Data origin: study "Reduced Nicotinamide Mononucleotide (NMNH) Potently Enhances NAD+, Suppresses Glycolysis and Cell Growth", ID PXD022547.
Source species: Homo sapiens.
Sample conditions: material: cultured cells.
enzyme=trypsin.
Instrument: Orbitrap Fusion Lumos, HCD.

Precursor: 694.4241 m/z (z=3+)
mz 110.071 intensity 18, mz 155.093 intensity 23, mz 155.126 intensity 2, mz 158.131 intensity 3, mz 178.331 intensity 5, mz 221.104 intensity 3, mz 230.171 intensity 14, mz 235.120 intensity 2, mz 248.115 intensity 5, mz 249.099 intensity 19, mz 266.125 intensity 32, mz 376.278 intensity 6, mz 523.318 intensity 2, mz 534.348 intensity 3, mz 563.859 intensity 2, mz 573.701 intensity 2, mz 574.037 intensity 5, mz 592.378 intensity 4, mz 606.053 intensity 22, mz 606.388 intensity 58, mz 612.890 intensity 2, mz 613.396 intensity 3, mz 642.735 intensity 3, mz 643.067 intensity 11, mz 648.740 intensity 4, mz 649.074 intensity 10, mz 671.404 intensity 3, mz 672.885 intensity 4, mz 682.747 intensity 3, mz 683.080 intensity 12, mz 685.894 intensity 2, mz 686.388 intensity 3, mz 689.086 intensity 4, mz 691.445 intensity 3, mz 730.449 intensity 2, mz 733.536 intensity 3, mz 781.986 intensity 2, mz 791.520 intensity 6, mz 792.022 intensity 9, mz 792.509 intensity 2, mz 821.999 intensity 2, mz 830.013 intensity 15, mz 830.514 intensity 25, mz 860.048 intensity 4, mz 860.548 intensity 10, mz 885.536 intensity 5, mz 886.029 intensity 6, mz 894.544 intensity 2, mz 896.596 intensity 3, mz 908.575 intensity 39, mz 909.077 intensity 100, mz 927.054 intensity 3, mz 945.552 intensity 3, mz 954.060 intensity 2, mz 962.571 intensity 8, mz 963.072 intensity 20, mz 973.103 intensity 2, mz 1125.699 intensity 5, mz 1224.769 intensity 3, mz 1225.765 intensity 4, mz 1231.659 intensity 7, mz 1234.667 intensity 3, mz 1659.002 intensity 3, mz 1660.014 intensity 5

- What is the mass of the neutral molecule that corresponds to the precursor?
  By the relation M = (m/z − 1.00728) × 3, M is 2080.250 Da.

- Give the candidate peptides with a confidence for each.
  1) HQPHK[TMT6plex]VTQYK[TMT6plex]K[TMT6plex]: 0.99

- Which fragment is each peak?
  376.278 y1+
733.536 y2+
896.596 y3+
1125.699 y5+
1224.769 y6+
612.890 y6++
791.520 y7++
860.048 y8++
573.701 y8+++
908.575 y9++
606.053 y9+++
648.740 y10+++
266.125 b2+
248.115 b2-H2O+
249.099 b2-NH3+
592.378 internal PHK[TMT6plex]
691.445 internal PHK[TMT6plex]V
110.071 imm. H
230.171 tag ion
613.396 y6++ isotope
792.022 y7++ isotope
1225.765 y6+ isotope